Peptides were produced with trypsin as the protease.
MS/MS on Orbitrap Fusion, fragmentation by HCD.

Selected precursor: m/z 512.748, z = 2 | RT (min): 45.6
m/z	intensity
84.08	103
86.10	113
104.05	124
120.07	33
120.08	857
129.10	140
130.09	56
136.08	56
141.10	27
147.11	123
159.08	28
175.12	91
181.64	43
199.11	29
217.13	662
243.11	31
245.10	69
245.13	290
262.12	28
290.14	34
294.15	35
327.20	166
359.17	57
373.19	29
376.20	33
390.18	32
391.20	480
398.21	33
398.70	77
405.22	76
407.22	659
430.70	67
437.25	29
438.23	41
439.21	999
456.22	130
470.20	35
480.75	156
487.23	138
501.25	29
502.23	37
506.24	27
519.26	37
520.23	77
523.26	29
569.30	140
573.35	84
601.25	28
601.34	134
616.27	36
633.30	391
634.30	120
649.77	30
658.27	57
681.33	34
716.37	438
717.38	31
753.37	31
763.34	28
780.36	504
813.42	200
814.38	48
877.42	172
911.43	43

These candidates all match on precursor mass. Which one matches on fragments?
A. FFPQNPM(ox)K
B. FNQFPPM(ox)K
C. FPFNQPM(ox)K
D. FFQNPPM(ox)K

Answer: C, FPFNQPM(ox)K. b and y ion matches: 7 for A, 8 for B, 11 for C and 6 for D.

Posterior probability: 99%
What each peak is:
- immonium K-NH3, 84.08
- immonium M, 104.05
- immonium F, 120.08
- y1-H2O+, 129.10
- y1-NH3+, 130.09
- y1+, 147.11
- a2+, 217.13
- internal NQ, 243.11
- internal PM(ox), 245.10
- b2+, 245.13
- internal FN, 262.12
- y2+, 294.15
- y3-CH4SO+, 327.20
- internal PFN, 359.17
- y3-H2O+, 373.19
- internal FNQ, 390.18
- y3+, 391.20
- y7-CH4SO++, 407.22
- y7-NH3++, 430.70
- y7++, 439.21
- p-CH4SO++, 480.75
- internal PFNQ, 487.23
- y4-H2O+, 501.25
- y4-NH3+, 502.23
- b4+, 506.24
- y4+, 519.26
- y5-CH4SO+, 569.30
- y5-NH3+, 616.27
- y5+, 633.30
- b5+, 634.30
- y6-NH3+, 763.34
- y6+, 780.36
- y7-CH4SO+, 813.42
- b7-CH4SO+, 814.38
- y7+, 877.42